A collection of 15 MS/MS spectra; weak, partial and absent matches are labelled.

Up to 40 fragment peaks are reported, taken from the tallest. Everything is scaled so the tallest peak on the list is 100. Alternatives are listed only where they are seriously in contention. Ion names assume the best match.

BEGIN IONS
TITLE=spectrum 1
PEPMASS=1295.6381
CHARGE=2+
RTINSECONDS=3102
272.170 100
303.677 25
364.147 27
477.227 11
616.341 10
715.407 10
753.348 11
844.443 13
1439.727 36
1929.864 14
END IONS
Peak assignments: 364.147 = b3 | 477.227 = b4 | 616.341 = y6 | 715.407 = y7 | 844.443 = y8 | 1439.727 = y13 | 1929.864 = y19
Shortlist: {"YEAILASSDGGSPEQQLEVAADALR": 0.90}
Chemical formula: C110H176N30O42
Explained intensity: 47%

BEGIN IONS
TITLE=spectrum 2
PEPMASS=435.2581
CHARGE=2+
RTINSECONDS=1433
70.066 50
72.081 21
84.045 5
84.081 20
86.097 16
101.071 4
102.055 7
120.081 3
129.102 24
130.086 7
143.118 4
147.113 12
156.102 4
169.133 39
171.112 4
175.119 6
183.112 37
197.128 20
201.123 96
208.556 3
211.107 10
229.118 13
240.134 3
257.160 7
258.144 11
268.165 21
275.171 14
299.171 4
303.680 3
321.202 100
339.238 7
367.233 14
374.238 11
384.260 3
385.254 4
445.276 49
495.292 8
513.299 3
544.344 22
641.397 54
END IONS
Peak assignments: 70.066 = imm(P) | 72.081 = imm(V) | 84.045 = imm(E-H2O) | 84.081 = imm(K-NH3) | 101.071 = imm(Q) | 102.055 = a1 | 129.102 = y1-H2O | 130.086 = y1-NH3 | 143.118 = VA-CO internal | 147.113 = y1 | 169.133 = VP-CO internal | 171.112 = VA internal | 197.128 = VP internal | 201.123 = a2 | 211.107 = b2-H2O | 229.118 = b2 | 257.160 = y2-H2O | 258.144 = y2-NH3 | 268.165 = PVA internal | 275.171 = y2 | 299.171 = AVQ internal | 321.202 = y6++ | 367.233 = VPVA internal | 374.238 = y3 | 445.276 = y4 | 495.292 = PVAVQ internal | 544.344 = y5 | 641.397 = y6
Shortlist: {"EVPVAVQK": 0.99}
Chemical formula: C39H68N10O12
Explained intensity: 87%

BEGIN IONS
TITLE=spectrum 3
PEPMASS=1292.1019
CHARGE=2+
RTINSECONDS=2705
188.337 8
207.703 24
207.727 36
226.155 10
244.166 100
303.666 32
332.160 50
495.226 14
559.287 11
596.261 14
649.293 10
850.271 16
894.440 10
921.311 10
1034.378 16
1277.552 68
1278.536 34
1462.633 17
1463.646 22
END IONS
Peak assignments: 226.155 = y2-H2O | 244.166 = y2 | 332.160 = PYA internal | 495.226 = PYAY internal | 559.287 = b6 | 894.440 = b9 | 1277.552 = y11 | 1462.633 = y13 | 1463.646 = y13 isotope
Shortlist: {"GAVPYAYTANLGQPDEDDYDAIPK": 0.60}

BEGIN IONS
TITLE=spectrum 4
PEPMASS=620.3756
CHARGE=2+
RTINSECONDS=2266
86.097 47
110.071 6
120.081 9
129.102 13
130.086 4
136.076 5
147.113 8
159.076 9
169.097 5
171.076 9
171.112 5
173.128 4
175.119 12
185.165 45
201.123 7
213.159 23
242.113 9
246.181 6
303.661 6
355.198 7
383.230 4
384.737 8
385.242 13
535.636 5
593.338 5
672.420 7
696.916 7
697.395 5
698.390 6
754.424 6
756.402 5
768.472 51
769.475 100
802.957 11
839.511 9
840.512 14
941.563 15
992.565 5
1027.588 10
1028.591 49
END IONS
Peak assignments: 86.097 = imm(L/I) | 175.119 = y1 | 185.165 = a2 | 213.159 = b2 | 383.230 = b4-H2O | 384.737 = y8++ | 768.472 = y8 | 839.511 = y9 | 1027.588 = y11
Shortlist: {"VLSTAPAALGLAR": 0.90}
Chemical formula: C55H98N16O16
Explained intensity: 37%

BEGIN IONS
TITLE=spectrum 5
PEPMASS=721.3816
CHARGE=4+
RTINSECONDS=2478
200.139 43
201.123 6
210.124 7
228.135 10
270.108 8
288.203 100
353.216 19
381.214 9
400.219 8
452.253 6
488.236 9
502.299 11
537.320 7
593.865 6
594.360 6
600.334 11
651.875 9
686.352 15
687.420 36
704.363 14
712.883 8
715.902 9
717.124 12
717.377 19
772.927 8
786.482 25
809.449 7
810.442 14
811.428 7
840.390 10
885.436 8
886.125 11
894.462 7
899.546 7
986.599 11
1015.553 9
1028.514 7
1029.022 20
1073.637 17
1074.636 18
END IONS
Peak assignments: 200.139 = a2 | 201.123 = IS internal | 210.124 = b2-H2O | 228.135 = b2 | 270.108 = PGD internal | 288.203 = y2 | 381.214 = b4-NH3 | 400.219 = GKVD internal | 452.253 = b5-NH3 | 502.299 = y4 | 537.320 = y10++ | 593.865 = y11++ | 687.420 = y6 | 717.124 = precursor-NH3++++ | 717.377 = precursor-NH3++++ isotope | 786.482 = y7 | 809.449 = b8-H2O | 810.442 = b8-NH3 | 840.390 = b16-NH3++ | 986.599 = y9 | 1028.514 = y19++ | 1073.637 = y10 | 1074.636 = y10 isotope
Shortlist: {"QVGIAKTEPGDENNQDISSLVGKVDIR": 0.90}
Chemical formula: C121H204N36O45
Explained intensity: 69%

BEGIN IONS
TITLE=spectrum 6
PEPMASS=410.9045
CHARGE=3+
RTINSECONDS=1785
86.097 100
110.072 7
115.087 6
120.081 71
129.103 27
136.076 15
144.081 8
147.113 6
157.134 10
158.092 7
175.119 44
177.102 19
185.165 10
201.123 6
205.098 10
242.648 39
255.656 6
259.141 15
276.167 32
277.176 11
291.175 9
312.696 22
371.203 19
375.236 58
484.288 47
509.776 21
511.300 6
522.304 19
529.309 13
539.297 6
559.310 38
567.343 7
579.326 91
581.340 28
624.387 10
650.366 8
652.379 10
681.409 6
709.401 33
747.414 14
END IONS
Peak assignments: 86.097 = imm(L/I) | 120.081 = imm(F) | 158.092 = y1-NH3 | 175.119 = y1 | 177.102 = GF-CO internal | 185.165 = a2 | 201.123 = VT internal | 205.098 = GF internal | 242.648 = b4++ | 259.141 = y2-NH3 | 276.167 = y2 | 291.175 = b5++ | 371.203 = VRD internal | 375.236 = y3 | 484.288 = b4 | 509.776 = y9++ | 522.304 = y4 | 559.310 = y10++ | 579.326 = y5 | 581.340 = b5 | 624.387 = a6 | 650.366 = y6 | 652.379 = b6 | 681.409 = a7 | 709.401 = b7 | 747.414 = y7
Shortlist: {"IVRDPAGFVTR": 0.99}
Chemical formula: C55H91N17O15
Explained intensity: 83%

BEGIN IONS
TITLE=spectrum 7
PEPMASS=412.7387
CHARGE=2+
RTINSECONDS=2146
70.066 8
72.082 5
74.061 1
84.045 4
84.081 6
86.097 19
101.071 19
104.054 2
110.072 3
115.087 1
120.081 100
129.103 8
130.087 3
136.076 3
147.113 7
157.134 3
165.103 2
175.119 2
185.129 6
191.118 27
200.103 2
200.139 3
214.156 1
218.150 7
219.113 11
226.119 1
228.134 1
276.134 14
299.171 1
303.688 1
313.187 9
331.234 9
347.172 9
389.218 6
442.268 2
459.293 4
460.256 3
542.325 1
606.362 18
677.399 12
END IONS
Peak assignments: 84.045 = imm(Q-NH3) | 84.081 = imm(K-NH3) | 86.097 = imm(L/I) | 101.071 = imm(Q) | 120.081 = imm(F) | 129.103 = y1-H2O | 130.087 = y1-NH3 | 147.113 = y1 | 157.134 = IA-CO internal | 185.129 = IA internal | 191.118 = a2 | 200.139 = y2-H2O | 218.150 = y2 | 219.113 = b2 | 276.134 = FQ internal | 303.688 = y5++ | 313.187 = QIA internal | 331.234 = y3 | 347.172 = AFQ internal | 389.218 = FQI internal | 442.268 = y4-NH3 | 459.293 = y4 | 460.256 = AFQI internal | 606.362 = y5 | 677.399 = y6
Shortlist: {"FAFQIAK": 0.99}
Chemical formula: C41H61N9O9
Explained intensity: 90%

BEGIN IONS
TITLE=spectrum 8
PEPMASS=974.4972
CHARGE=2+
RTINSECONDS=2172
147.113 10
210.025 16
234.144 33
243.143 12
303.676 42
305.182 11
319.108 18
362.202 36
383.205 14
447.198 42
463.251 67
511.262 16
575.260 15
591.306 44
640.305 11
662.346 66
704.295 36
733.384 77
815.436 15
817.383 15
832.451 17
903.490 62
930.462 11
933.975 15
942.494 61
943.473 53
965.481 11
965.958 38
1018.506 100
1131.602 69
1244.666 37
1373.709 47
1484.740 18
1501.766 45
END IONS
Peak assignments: 147.113 = y1 | 704.295 = b6 | 817.383 = b7 | 832.451 = y6 | 930.462 = b8 | 942.494 = precursor-CH4SO++ | 965.481 = precursor-H2O++ | 1018.506 = y7 | 1131.602 = y8 | 1244.666 = y9
Shortlist: {"LM(ox)EQEGLIWTHRYQK": 0.90}
Chemical formula: C87H134N24O25S
Explained intensity: 31%
From protein: Type VI secretion protein Vgr (WJ53_09085, A0AB73FZ60)
Location: 259-273

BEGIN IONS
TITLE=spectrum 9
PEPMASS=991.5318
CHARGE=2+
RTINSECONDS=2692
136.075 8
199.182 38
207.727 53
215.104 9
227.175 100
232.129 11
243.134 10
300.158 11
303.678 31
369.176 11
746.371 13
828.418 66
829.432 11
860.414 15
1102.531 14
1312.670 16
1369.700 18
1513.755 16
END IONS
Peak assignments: 199.182 = a2 | 215.104 = y2-NH3 | 227.175 = b2 | 232.129 = y2 | 243.134 = IE internal | 300.158 = IEG internal | 746.371 = y7 | 860.414 = y8 | 1102.531 = y10 | 1312.670 = y12 | 1369.700 = y13 | 1513.755 = y15
Shortlist: {"LLIEGSGPIEINGKDVDVN": 0.90}
Chemical formula: C86H144N22O31
Explained intensity: 60%
From protein: Type VI secretion system tip protein VgrG (tssI, A0AAX2RLU1)
Location: 685-703

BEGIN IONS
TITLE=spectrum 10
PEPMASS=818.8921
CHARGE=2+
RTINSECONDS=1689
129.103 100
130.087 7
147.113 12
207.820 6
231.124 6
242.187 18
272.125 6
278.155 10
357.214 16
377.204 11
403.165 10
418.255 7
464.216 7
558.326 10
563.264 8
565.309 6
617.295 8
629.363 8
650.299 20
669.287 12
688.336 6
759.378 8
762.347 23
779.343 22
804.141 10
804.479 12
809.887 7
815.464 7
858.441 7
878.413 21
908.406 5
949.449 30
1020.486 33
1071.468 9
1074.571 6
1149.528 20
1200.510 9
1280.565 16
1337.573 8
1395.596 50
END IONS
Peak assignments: 129.103 = y1-H2O | 130.087 = y1-NH3 | 147.113 = y1 | 242.187 = b2 | 272.125 = EAA internal | 357.214 = b3 | 377.204 = y3 | 403.165 = MEAA internal | 563.264 = y5 | 617.295 = b5 | 650.299 = y6 | 688.336 = b6 | 759.378 = b7 | 762.347 = y14++ | 779.343 = y7 | 809.887 = precursor-H2O++ | 858.441 = b8 | 878.413 = y8 | 949.449 = y9 | 1020.486 = y10 | 1149.528 = y11 | 1280.565 = y12 | 1395.596 = y13
Shortlist: {"LKDMEAAVESGETEK": 0.99}
Chemical formula: C67H113N17O28S
Explained intensity: 77%
From protein: Small ribosomal subunit protein uS2 (rpsB, A0A0A5M4J9)
Location: 113-127

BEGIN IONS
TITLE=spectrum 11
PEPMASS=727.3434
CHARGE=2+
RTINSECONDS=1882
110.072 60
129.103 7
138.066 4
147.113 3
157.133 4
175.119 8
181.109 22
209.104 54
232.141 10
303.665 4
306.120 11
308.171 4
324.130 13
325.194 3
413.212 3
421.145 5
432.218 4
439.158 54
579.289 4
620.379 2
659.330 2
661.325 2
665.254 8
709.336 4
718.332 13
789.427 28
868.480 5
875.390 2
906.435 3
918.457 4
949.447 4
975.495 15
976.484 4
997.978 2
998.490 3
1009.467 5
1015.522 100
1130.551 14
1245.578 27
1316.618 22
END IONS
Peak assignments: 110.072 = imm(H) | 175.119 = y1 | 181.109 = a2 | 209.104 = b2 | 232.141 = y2 | 306.120 = b3-H2O | 324.130 = b3 | 421.145 = b4-H2O | 432.218 = y4 | 439.158 = b4 | 579.289 = y5 | 665.254 = b6 | 718.332 = precursor-H2O++ | 789.427 = y7 | 875.390 = b8 | 998.490 = y9-NH3 | 1015.522 = y9 | 1130.551 = y10 | 1245.578 = y11 | 1316.618 = y12
Shortlist: {"HADDPEPLFAEGR": 0.99}
Chemical formula: C63H92N18O22
Explained intensity: 85%

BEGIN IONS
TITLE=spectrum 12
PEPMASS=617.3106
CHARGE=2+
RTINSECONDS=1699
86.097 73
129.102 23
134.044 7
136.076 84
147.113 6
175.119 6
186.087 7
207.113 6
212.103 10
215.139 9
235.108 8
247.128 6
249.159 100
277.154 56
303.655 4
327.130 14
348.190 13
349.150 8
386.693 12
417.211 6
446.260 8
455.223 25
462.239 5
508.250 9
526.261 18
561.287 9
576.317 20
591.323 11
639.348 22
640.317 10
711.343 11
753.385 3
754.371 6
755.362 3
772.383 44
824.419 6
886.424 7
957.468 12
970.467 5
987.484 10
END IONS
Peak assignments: 86.097 = imm(L/I) | 134.044 = y1 | 136.076 = imm(Y) | 186.087 = AN internal | 207.113 = YA-CO internal | 212.103 = NP internal | 235.108 = YA internal | 247.128 = y2 | 249.159 = a2 | 277.154 = b2 | 327.130 = PND internal | 348.190 = b3 | 349.150 = YAN internal | 386.693 = y7++ | 446.260 = y4 | 455.223 = PNDK internal | 462.239 = b4 | 526.261 = PNDKA internal | 561.287 = y5 | 639.348 = PNDKAL internal | 754.371 = y7-H2O | 755.362 = y7-NH3 | 772.383 = y7 | 886.424 = y8 | 957.468 = y9 | 970.467 = b9-NH3 | 987.484 = b9
Shortlist: {"LYANPNDKALD": 0.99}
Chemical formula: C54H84N14O19
Explained intensity: 82%

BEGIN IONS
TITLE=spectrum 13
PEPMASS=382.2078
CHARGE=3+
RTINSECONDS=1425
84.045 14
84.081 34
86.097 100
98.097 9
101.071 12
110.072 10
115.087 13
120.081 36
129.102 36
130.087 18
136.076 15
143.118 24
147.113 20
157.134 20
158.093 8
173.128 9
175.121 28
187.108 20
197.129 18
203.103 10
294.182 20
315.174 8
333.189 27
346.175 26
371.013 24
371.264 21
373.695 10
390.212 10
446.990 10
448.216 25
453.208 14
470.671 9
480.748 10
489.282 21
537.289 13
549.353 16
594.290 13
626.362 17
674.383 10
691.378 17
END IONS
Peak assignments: 86.097 = imm(L/I) | 157.134 = a2 | 158.093 = y1-NH3 | 175.121 = y1 | 315.174 = y3-H2O | 333.189 = y3 | 448.216 = y4 | 480.748 = y9++ | 537.289 = y10++ | 626.362 = b6
Shortlist: {"ALRIDGADSAR": 0.99}
Chemical formula: C46H81N17O17
Explained intensity: 33%

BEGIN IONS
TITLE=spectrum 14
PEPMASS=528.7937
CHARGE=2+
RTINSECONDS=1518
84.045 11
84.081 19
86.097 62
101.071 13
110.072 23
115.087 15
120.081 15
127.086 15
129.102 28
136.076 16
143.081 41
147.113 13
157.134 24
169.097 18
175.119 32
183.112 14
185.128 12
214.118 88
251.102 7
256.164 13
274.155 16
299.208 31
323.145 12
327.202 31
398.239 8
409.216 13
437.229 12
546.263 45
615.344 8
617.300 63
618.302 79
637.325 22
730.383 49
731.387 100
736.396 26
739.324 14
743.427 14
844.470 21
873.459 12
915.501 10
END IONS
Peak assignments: 84.045 = imm(E-H2O) | 86.097 = imm(L/I) | 115.087 = a2 | 143.081 = b2 | 157.134 = AI-CO internal | 175.119 = y1 | 185.128 = AI internal | 214.118 = b3 | 256.164 = AAI internal | 299.208 = a4 | 327.202 = b4 | 546.263 = y5 | 617.300 = y6 | 730.383 = y7 | 736.396 = b9-NH3
Shortlist: {"AAAIIAGANER": 0.99}
Chemical formula: C44H77N15O15
Explained intensity: 51%

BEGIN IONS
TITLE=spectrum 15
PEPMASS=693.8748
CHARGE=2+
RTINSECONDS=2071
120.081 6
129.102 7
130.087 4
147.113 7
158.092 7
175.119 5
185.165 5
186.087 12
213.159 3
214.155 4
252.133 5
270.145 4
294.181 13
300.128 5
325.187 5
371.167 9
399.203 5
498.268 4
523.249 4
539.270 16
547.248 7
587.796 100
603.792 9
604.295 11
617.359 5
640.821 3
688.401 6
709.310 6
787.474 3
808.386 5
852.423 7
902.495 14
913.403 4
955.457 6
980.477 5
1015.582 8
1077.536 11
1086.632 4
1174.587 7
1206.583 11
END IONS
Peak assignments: 158.092 = y1-NH3 | 175.119 = y1 | 185.165 = a2 | 186.087 = QG internal | 213.159 = b2 | 539.270 = y10++ | 587.796 = y11++ | 852.423 = y8 | 980.477 = y9 | 1077.536 = y10 | 1174.587 = y11
Shortlist: {"VLPPQGYATIGDR": 0.90}
Chemical formula: C62H99N17O19
Explained intensity: 50%

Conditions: Organism(s): Burkholderia sp. H5.7(2011). Experimental condition: strain: SRS-46; genome: SAMN08567954; material: cells; treatment: uranyl nitrate; dose: 1000 µM uranium; time: 1 day; medium: 4 M medium with 0.04% yeast extract. Digested with trypsin. Analysis was carried out on Q Exactive.